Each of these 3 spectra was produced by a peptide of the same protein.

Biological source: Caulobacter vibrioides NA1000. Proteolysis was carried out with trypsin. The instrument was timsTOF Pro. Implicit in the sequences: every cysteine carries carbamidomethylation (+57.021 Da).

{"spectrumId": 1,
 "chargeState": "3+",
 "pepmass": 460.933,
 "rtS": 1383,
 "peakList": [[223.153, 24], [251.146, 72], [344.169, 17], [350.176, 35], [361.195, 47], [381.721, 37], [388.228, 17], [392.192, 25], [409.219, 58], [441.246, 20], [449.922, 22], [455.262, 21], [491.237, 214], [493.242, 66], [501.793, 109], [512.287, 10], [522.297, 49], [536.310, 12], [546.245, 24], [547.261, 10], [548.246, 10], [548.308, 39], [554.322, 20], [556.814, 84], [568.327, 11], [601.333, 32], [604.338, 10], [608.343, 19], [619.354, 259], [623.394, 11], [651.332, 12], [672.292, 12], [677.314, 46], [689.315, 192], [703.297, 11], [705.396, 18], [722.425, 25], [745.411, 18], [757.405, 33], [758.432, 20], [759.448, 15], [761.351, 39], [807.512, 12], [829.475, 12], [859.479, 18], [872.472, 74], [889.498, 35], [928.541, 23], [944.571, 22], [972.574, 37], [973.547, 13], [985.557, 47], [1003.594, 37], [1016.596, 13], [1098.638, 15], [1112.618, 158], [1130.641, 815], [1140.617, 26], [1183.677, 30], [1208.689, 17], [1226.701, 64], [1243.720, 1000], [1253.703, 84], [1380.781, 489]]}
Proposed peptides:
* HLQLNRPIYAR (prob. 0.99)
Ion assignments: y10 (1243.720), y9 (1130.641), parent (1380.781), y5 (619.354), y8^2+ (501.793), y7-NH3 (872.472), b2 (251.146), y10-NH3 (1226.701), y3 (409.219), y4 (522.297), y8-NH3 (985.557), b3-H2O (361.195), b6^2+ (381.721), b8 (972.574), y7 (889.498), y3-NH3 (392.192), a2 (223.153), a8 (944.571), parent-NH3^3+ (455.262), y6-NH3 (758.432), b6-NH3 (745.411), b7 (859.479), y6^2+ (388.228), b9^2+ (568.327)

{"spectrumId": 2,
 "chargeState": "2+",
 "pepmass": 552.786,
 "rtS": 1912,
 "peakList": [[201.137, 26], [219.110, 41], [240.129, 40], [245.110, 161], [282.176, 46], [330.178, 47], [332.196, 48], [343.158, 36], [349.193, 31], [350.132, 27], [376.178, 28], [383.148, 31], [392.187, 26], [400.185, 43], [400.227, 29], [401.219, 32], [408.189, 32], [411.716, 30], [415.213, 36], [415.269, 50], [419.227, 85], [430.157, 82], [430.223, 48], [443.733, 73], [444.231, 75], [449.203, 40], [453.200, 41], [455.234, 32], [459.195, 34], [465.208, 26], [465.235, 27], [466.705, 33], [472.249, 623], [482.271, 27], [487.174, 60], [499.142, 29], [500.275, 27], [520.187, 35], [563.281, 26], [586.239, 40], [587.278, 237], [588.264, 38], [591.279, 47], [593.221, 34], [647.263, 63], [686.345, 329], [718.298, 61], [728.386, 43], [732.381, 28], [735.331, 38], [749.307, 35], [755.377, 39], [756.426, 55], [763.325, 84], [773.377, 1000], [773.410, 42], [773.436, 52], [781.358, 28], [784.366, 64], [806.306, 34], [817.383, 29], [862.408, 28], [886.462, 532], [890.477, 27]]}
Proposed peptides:
* AFLSVDPEAR (prob. 0.99)
Ion assignments: y7 (773.377), y4 (472.249), y8 (886.462), y6 (686.345), y5 (587.278), b4 (419.227), y8^2+ M+1 (444.231), y8^2+ (443.733), b3 (332.196), b2 (219.110), b4-H2O (401.219)

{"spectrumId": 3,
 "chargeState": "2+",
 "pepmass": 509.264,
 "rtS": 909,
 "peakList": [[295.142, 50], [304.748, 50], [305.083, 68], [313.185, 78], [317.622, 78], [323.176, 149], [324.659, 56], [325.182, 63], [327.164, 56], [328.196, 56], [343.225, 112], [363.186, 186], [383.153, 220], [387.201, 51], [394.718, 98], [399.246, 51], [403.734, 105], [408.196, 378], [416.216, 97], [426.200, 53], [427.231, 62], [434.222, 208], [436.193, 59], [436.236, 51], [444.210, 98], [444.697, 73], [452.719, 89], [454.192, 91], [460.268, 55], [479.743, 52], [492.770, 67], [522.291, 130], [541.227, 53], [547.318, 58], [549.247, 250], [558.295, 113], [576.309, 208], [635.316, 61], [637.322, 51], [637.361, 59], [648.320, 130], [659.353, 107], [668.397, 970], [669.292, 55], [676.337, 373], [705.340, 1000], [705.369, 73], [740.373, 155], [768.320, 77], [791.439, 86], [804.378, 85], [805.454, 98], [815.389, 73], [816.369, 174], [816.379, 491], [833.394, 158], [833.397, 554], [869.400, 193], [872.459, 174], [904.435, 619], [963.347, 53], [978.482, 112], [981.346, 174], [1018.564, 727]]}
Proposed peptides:
* IAQGVDATDK (prob. 0.99)
Ion assignments: y7 (705.340), y9 (904.435), y8 (833.397), y8-H2O^2+ (408.196), y5 (549.247), y4 (434.222), y3 (363.186), y8-NH3 (816.369), y6 (648.320), y9-NH3^2+ (444.210), y4-H2O (416.216), y9^2+ (452.719), b3 (313.185), y8-H2O (815.389), y6^2+ (324.659), b7-H2O (637.322)

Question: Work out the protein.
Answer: Methionine adenosyltransferase (metK, A0A0H3C5U2).

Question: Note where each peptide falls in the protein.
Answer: AFLSVDPEAR (32-41), IAQGVDATDK (118-127), HLQLNRPIYAR (365-375).

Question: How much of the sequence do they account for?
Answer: 31 of 407 residues (8%).